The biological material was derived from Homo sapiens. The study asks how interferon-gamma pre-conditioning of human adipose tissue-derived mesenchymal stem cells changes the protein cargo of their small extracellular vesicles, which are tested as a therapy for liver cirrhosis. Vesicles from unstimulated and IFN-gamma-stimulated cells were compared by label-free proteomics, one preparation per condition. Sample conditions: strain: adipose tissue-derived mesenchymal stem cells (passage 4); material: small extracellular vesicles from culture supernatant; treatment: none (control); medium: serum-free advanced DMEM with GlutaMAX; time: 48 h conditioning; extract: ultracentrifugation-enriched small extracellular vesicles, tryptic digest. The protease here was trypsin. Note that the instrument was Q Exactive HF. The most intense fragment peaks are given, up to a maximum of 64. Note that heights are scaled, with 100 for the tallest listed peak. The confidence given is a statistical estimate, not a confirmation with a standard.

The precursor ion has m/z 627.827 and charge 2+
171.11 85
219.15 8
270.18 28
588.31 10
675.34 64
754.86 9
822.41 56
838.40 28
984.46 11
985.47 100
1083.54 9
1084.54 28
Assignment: none found
Precursor neutral mass: 1253.639 Da